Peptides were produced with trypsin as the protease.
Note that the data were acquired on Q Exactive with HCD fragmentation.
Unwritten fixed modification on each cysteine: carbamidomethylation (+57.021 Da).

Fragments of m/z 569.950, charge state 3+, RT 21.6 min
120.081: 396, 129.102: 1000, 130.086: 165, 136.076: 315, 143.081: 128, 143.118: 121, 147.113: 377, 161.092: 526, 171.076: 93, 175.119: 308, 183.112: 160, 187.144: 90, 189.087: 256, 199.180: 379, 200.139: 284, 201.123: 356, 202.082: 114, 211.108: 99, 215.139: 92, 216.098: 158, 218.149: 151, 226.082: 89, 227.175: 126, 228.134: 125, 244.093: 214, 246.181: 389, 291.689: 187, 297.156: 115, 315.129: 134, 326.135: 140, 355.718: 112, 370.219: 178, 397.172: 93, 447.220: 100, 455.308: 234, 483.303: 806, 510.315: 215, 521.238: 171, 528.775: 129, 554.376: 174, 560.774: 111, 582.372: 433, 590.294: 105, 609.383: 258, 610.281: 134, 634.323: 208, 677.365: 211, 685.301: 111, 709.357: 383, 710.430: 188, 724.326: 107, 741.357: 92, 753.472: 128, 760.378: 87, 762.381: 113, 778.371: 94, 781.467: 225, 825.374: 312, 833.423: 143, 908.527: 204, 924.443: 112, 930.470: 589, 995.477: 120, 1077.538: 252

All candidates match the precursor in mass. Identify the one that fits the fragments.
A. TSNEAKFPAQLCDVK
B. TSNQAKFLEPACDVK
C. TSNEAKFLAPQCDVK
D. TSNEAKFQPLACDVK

(A)
Count the b and y ions that match: 11 for A, 5 for B, 8 for C and 8 for D.

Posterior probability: 0.99
Marked peaks: imm(F) at 120.08; y1-18 at 129.10; y1-17 at 130.09; y1 at 147.11; a2 at 161.09; b2-18 at 171.08; b2 at 189.09; y2 at 246.18; PAQ internal at 297.16; NEA internal at 315.13; y4 at 521.24; y5 at 634.32; PAQLCD internal at 685.30; y13^2 at 760.38; y6 at 762.38; b7 at 778.37; y7 at 833.42; y8 at 930.47; y9 at 1077.54
Probable second peptide in the scan: RAAAIVQAVTNYNDAK [z=3] - y2 at 218.15; b4 at 370.22; y4 at 447.22; b5 at 483.30; b6 at 582.37; y5 at 610.28; b7 at 710.43; y6 at 724.33; b8 at 781.47; y7 at 825.37; y8 at 924.44; y9 at 995.48